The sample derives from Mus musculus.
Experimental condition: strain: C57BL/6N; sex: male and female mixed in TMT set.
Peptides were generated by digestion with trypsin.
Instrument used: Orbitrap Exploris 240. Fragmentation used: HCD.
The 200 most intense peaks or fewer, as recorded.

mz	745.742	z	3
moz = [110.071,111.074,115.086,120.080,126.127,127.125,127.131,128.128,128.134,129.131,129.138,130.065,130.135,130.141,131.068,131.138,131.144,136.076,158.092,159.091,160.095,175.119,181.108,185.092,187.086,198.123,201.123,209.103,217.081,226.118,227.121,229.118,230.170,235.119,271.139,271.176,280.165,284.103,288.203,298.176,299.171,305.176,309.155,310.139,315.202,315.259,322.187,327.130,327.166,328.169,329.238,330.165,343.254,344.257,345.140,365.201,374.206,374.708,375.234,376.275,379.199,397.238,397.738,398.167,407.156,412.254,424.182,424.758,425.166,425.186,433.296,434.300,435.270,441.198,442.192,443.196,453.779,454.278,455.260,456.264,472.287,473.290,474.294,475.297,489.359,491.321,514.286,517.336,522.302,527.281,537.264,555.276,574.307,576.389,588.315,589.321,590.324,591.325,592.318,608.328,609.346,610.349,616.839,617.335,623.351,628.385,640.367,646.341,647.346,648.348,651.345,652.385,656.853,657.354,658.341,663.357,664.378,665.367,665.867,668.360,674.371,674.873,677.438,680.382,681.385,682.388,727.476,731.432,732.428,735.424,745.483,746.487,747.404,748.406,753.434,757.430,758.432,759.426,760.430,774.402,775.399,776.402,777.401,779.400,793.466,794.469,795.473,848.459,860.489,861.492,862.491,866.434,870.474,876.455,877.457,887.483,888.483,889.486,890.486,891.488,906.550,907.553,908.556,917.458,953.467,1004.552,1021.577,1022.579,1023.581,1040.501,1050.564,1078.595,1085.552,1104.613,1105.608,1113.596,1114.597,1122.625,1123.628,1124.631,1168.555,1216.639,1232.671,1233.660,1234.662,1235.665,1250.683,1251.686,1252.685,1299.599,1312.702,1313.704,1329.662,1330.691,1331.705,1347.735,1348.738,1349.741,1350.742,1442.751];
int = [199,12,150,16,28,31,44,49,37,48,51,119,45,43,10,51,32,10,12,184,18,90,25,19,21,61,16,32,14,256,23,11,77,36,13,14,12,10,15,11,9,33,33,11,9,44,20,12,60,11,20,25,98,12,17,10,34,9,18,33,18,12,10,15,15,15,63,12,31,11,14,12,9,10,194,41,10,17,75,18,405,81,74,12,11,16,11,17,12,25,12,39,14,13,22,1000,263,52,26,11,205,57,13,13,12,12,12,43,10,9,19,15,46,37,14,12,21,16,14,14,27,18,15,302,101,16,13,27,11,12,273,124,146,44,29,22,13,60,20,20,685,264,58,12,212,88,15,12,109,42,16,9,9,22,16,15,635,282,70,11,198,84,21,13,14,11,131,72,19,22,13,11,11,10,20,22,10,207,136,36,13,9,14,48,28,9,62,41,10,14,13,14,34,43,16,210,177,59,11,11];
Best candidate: (tmt)-IMDWLPQTDLLAHPSIR 0.99
Mods: a TMT 6/10/11-plex tag on the N-terminus
Monoisotopic mass: 2234.2084 Da
Intensity explained: 82%
Bond coverage: 15 of 16
Residues whose order the peaks leave open: M2-D3
Peak identities: b3 at 589.321 | b4 at 775.399 | b5 at 888.483 | y4 at 472.287 | y6 at 680.382 | b5 13C at 889.486 | b4 13C at 776.402 | b3 13C at 590.324 | int PQ at 226.118 | y7 at 793.466 | y12 at 1347.735 | y10 at 1122.625 | y5 at 609.346 | Imm-H at 110.071 | y8 at 906.550 | int PQTD at 442.192 | Imm-W at 159.091 | y12 13C at 1348.738 | a4 at 747.404 | y10 13C at 1123.628 | y9 at 1021.577 | a5 at 860.489 | y6 13C at 681.385 | b1 at 343.254 | y1 at 175.119 | y7 13C at 794.469 | y8 13C at 907.553 | y4 13C at 473.290 | intact tag at 230.170 | y4-NH3 at 455.260 | y9 13C at 1022.579 | b5 13C2 at 890.486 | y11 at 1250.683 | int PQ-CO at 198.123 | int PQT at 327.166 | y12 13C2 at 1349.741 | b4 13C2 at 777.401 | y5 13C at 610.349 | b3 13C2 at 591.325 | reporter at 129.138 | reporter at 131.138 | reporter at 128.128 | reporter at 129.131 | y11-NH3 at 1233.660 | reporter at 130.135 | reporter at 127.131 | a4 13C at 748.406 | a1 at 315.259 | reporter at 130.141 | a5 13C at 861.492 | int PQTD 13C at 443.196 | y11 13C at 1251.686 | int PQTDL at 555.276 | reporter at 128.134 | y10 13C2 at 1124.631 | int HP at 235.119 | b9 at 1329.662 | int PQT-H2O at 309.155 | y5^2 at 305.176 | reporter at 131.144 | int AH at 209.103 | reporter at 127.125 | y11-NH3 13C at 1234.662 | reporter at 126.127 | y12^2 at 674.371 | y5-NH3 at 592.318 | int AH-CO at 181.108 | int TDL at 330.165 | int PQ 13C at 227.121 | b7 at 1113.596 | y8 13C2 at 908.556 | int LAH at 322.187 | y10-NH3 at 1105.608 | y9 13C2 at 1023.581 | int PS at 185.092 | y3 at 375.234 | Imm-W 13C at 160.095 | y4-NH3 13C at 456.264 | y12^2 13C at 674.873 | int QTD at 345.140 | y4-H2O at 454.278 | a5 13C2 at 862.491 | y6 13C2 at 682.388 | int SI at 201.123 | y12-H2O^2 at 665.367 | y7 13C2 at 795.473 | y2 at 288.203 | y11-H2O at 1232.671 | y2-NH3 at 271.176 | y12-H2O^2 13C at 665.867 | int PQTDLL at 668.360 | int TD at 217.081 | y11-NH3^2 at 617.335 | y11-H2O^2 at 616.839 | y6-NH3 at 663.357 | Imm-H 13C at 111.074 | y1-NH3 at 158.092 | b1 13C at 344.257 | int PSI-H2O at 280.165 | y7^2 at 397.238 | int QTD-H2O at 327.130 | b5 13C3 at 891.488 | int DL at 229.118 | b10 at 1442.751 | int PSI at 298.176 | int PQT 13C at 328.169 | y9-NH3 at 1004.552 | y12 13C3 at 1350.742 | y8^2 at 453.779 | y10-H2O at 1104.613 | b7 13C at 1114.597 | y11 13C2 at 1252.685 | y7^2 13C at 397.738 | int LLAH at 435.270 | y11-NH3 13C2 at 1235.665 | b5-H2O at 870.474
Probable co-eluting peptide: (tmt)-AEVVEC(cam)VSLVELTSLK(tmt) (3+, m/z 745.43): y1 at 376.275 | y2 at 489.359 | y3 at 576.389 | b4 at 628.385 | y4 at 677.438 | b5 at 757.430 | b6 at 917.458 | b9 at 1216.639